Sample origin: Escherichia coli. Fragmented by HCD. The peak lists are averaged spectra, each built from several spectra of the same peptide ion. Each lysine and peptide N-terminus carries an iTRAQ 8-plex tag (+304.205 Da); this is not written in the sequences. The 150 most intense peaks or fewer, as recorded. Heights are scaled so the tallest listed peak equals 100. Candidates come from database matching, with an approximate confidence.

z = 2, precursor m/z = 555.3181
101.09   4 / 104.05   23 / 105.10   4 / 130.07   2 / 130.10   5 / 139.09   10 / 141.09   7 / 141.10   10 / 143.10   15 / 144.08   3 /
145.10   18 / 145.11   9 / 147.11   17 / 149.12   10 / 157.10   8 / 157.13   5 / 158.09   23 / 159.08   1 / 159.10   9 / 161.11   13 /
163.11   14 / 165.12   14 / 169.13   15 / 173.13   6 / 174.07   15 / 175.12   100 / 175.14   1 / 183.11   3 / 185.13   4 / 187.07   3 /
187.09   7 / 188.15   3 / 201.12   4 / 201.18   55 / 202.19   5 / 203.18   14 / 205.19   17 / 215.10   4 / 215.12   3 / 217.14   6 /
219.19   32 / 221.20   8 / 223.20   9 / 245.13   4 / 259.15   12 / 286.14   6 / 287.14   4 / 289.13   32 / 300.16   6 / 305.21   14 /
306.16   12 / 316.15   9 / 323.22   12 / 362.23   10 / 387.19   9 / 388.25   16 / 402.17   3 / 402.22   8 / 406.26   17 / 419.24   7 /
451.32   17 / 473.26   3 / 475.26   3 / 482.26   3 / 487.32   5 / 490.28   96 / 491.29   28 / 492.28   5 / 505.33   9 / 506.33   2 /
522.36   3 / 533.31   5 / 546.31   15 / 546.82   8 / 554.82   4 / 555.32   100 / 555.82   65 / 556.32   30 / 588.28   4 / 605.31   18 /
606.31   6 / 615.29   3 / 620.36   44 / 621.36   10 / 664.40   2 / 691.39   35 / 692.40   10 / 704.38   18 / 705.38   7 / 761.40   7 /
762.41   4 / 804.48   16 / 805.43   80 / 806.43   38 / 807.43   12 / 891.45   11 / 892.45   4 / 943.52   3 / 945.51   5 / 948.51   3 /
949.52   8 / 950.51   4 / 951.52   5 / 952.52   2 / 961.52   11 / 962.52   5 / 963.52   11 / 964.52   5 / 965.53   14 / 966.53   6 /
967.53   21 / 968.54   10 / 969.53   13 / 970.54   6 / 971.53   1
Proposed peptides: {"TVDALMR": 0.99}
Mods: only the fixed ones
Matched intensity: 51%
Backbone bonds with an ion: 6 of 6
Protein's organism: Escherichia coli
Peak annotations: 175.12 y1, 306.16 y2, 419.24 y3, 490.28 y4, 605.31 y5, 704.38 y6, 406.26 b1, 505.33 b2, 620.36 b3, 691.39 b4, 804.48 b5, 158.09 y1-NH3, 289.13 y2-NH3, 402.22 y3-NH3, 473.26 y4-NH3, 588.28 y5-NH3, 487.32 b2-H2O, 546.31 parent-H2O++, 555.32 parent++, 157.13 int. AL-CO, 159.08 int. DA-CO, 185.13 int. AL, 187.07 int. DA, 215.10 int. VD, 217.14 int. LM-CO, 245.13 int. LM, 286.14 int. VDA, 300.16 int. DAL, 104.05 Imm-M, 305.21 intact tag, 491.29 y4 M+1, 492.28 y4 M+2, 506.33 b2 M+1, 546.82 parent-H2O++ M+1, 555.82 parent++ M+1, 556.32 parent++ M+2, 606.31 y5 M+1, 621.36 b3 M+1, 692.40 b4 M+1, 705.38 y6 M+1